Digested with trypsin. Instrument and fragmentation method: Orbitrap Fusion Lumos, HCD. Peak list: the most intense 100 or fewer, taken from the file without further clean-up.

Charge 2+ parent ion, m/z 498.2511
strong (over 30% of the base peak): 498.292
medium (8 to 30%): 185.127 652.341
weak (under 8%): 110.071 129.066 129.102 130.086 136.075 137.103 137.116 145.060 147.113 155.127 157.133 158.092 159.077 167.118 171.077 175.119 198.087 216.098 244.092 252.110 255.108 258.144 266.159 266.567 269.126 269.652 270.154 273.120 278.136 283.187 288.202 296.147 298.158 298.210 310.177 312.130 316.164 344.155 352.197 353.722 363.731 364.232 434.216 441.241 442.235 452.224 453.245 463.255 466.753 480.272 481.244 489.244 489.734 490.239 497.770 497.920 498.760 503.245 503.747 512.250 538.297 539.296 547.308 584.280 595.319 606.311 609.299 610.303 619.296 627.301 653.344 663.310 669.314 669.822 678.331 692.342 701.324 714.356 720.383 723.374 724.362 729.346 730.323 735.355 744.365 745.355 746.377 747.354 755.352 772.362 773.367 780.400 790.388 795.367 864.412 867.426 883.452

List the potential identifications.
GASGAGGPGGAAR[Label:13C(6)15N(4)]
Probability: 90%

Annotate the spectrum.
129.066 = b2; 167.118 = y1-H2O; 185.127 = y1; 198.087 = b3-H2O; 216.098 = b3; 255.108 = b4-H2O; 269.126 = int GGPG; 269.652 = y6 2+; 273.120 = b4; 298.158 = y7 2+; 310.177 = y3-NH3; 344.155 = b5; 434.216 = y11 2+; 441.241 = y5; 489.244 = precursor-H2O 2+; 489.734 = precursor-NH3 2+; 490.239 = precursor-NH3 2+ M+1; 538.297 = y6; 539.296 = y6 M+1; 595.319 = y7; 652.341 = y8; 653.344 = y8 M+1; 723.374 = y9; 780.400 = y10; 867.426 = y11